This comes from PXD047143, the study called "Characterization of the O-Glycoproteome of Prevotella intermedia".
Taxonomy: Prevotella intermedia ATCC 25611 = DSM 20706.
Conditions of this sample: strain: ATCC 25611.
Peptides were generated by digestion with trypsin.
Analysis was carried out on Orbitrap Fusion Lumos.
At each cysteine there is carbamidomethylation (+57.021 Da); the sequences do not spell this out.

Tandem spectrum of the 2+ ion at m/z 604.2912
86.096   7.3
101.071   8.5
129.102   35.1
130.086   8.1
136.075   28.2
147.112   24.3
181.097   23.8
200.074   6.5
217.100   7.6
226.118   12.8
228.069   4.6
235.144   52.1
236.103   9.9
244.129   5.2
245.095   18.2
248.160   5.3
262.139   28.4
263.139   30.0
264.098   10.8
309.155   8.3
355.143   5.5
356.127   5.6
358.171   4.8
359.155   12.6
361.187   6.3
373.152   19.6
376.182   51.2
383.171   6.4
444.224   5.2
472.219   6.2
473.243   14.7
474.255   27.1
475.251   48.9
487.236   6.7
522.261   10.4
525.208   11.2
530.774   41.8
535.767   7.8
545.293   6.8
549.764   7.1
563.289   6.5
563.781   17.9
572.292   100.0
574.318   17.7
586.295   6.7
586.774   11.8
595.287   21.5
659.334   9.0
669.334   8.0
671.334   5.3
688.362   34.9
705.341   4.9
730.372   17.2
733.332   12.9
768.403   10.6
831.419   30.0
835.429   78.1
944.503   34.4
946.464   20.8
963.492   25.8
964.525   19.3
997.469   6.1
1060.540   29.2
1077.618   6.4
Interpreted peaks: y1 (147.112); y2 (262.139); y3 (376.182); y4 (475.251); y5 (574.318); y6 (688.362); y7 (835.429); y8 (963.492); y9 (1060.540); y9(2+) (530.774); b2 (245.095); b3 (373.152); b6 (733.332); y1-H2O (129.102); y1-NH3 (130.086); y2-H2O (244.129); y3-H2O (358.171); y3-NH3 (359.155); y6-NH3 (671.334); y8-H2O(2+) (473.243); y9-NH3(2+) (522.261); b2-CH4SO (181.097); b3-CH4SO (309.155); b3-H2O (355.143); b3-NH3 (356.127); b6-CH4SO (669.334); b7-CH4SO (768.403); b9-CH4SO (997.469); a2 (217.100); a6 (705.341); parent-CH4SO(2+) (572.292); parent-H2O(2+) (595.287); int. PQ (226.118); int. FNV (361.187); int. PQFNV (586.295); imm(Q) (101.071)
Plausible peptides: {"M(+15.99)PQFNVVNDK": "99%"}
Mods: oxidation on M1; Formula: C52H82N14O17S; Calculated mass: 1206.5703 Da; Mass error: -2.0 ppm; Explained intensity: 65%; Cleavages seen: 9 of 9
Looks chimeric with: YVLTANAPETK, 2+, precursor 603.82. Ions: y2 (248.160); b2 (263.139); y4 (474.255); y5 (545.293); y6 (659.334); y7 (730.372); y8 (831.419); y9 (944.503)